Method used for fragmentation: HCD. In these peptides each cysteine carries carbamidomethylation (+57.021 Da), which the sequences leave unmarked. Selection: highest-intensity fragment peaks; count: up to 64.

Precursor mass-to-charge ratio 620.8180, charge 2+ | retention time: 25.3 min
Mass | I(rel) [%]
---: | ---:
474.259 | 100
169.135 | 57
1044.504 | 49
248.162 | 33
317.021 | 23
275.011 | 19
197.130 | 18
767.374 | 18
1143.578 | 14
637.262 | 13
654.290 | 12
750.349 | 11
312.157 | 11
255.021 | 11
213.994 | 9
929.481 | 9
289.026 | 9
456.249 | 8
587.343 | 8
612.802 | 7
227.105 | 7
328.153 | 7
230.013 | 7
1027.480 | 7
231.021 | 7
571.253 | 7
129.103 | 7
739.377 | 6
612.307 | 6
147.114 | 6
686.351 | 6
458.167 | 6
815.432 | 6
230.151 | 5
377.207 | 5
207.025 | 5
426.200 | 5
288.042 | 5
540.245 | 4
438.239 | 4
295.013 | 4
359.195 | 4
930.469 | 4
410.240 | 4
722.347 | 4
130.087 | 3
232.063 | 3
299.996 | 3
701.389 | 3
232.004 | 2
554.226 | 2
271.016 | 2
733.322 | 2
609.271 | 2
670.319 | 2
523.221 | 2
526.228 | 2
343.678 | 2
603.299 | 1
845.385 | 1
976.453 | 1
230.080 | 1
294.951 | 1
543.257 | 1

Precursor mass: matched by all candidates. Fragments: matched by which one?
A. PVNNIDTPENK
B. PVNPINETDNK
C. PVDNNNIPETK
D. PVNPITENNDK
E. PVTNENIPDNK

(C)
Matched b and y ions per candidate: 5 for A, 5 for B, 16 for C, 5 for D and 4 for E.

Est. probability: 0.99
Fragment ions: y1 = 147.114 | y2 = 248.162 | y3 = 377.207 | y4 = 474.259 | y5 = 587.343 | y6 = 701.389 | y7 = 815.432 | y8 = 929.481 | y9 = 1044.504 | y10 = 1143.578 | b2 = 197.130 | b3 = 312.157 | b4 = 426.200 | b5 = 540.245 | b6 = 654.290 | b7 = 767.374 | y1-H2O = 129.103 | y1-NH3 = 130.087 | y2-H2O = 230.151 | y3-H2O = 359.195 | y4-H2O = 456.249 | y9-NH3 = 1027.480 | b5-NH3 = 523.221 | b6-NH3 = 637.262 | b7-NH3 = 750.349 | b9-NH3 = 976.453 | a2 = 169.135 | a7 = 739.377 | precursor-NH3++ = 612.307 | int(PE) = 227.105 | int(DN) = 230.080 | int(PET) = 328.153 | int(DNNN) = 458.167